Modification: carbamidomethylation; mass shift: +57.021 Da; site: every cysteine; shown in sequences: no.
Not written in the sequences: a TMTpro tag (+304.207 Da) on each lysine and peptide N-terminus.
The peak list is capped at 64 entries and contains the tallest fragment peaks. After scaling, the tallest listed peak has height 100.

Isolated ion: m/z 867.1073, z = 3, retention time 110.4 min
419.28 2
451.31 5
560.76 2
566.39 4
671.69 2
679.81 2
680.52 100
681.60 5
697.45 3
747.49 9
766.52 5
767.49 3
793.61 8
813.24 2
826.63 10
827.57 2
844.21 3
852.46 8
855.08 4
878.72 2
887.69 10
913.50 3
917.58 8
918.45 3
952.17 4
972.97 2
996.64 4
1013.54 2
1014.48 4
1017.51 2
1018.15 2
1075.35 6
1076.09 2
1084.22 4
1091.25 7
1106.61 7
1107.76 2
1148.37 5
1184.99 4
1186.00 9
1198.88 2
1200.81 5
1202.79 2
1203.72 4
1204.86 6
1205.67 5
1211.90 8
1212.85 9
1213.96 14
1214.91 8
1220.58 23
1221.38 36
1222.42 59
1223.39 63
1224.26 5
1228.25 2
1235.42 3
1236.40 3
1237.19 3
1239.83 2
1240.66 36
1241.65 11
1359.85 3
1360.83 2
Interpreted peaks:
451.31  y1 +K
766.52  y3 +WE
1106.61  y6 +PNE
1359.85  y8 +PR
680.52  y8 2+
793.61  y10 2+ +PE
887.69  y12 2+ +ST
952.17  y13 2+ +E
1091.25  y15 2+ +FM
419.28  b1 +N
566.39  b2 +F
697.45  b3 +M
826.63  b4 +E
913.50  b5 +S
1014.48  b6 +T
1240.66  b8 +PE
747.49  b10 2+ +PR
917.58  b13 2+ +PNE
1075.35  b15 2+ +WE
767.49  y3 M+1
827.57  b4 M+1
1107.76  y6 M+1
1241.65  b8 M+1
1360.83  y8 M+1
Possible identities:
1) NFMESTPEPRPNEWEK, probability 0.99
Modifications: only the fixed ones; Chemical formula: C103[13C]14H177N25[15N]4O35S; Monoisotopic mass: 2598.3034 Da; Cleavages seen: 10 of 15; Protein: Band 4.1-like protein 2 (EPB41L2, O43491); Location: 654-669; Order taken from the database: P7-E8, P9-R10, P11-E13, W14-E15

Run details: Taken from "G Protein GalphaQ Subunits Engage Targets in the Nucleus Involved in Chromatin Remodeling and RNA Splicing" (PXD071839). The sample was obtained from Homo sapiens. Proximity labeling screen to identify signaling partners of the G protein alpha subunit Galphaq in HEK293A cells using TurboID fused to wild-type or constitutively active (Q209L) Galphaq, with a plasma membrane-targeted TurboID-CaaX as a non-specific control, each in triplicate. Biotinylated proteins were captured by streptavidin and quantified by TMT10plex multiplexed LC-MS/MS. Sample details: strain: HEK293A; material: cells; extract: streptavidin pulldown of biotinylated proteins; multiplexed conditions: Galphaq(Q209L)-TurboID, Galphaq(wild type)-TurboID, TurboID-CaaX control. Digested with trypsin. Fragment spectra were generated by CID and measured on Orbitrap Fusion. Fragment masses are of low resolution, good to about 0.5 m/z.